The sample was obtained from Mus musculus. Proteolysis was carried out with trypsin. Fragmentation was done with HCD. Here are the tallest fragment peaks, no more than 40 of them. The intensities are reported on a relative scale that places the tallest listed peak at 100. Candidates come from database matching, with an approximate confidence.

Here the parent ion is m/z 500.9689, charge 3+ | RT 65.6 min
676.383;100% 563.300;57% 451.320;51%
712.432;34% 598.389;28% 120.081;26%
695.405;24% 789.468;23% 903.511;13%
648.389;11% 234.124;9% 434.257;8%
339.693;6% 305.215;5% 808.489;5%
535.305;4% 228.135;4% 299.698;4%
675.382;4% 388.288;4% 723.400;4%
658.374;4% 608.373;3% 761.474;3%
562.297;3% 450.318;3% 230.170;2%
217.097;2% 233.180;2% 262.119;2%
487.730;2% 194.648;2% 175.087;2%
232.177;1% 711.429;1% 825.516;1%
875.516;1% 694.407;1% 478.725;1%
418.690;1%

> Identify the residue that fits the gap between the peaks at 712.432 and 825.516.
The spacing comes out at 113.084. That corresponds to leucine or isoleucine (L/I), residue mass 113.084.

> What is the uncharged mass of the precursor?
1499.885 Da, which is the difference m/z − 1.00728 multiplied by 3.

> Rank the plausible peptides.
[TMTpro]-EELINFK[TMTpro] (prob. 99%)

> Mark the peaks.
imm(F) (120.081); int. IN (228.135); int. NF-CO (234.124); int. NF (262.119); y2²⁺ (299.698); cleaved tag (305.215); b1 (434.257); y1 (451.320); a2 (535.305); b2 (563.300); y2 (598.389); a3 (648.389); b3-H2O (658.374); b3 (676.383); y3-NH3 (695.405); y3 (712.432); a4 (761.474); b4 (789.468); y4-NH3 (808.489); y4 (825.516); a5 (875.516); b5 (903.511)

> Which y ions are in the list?
y1, y2, y3 and y4.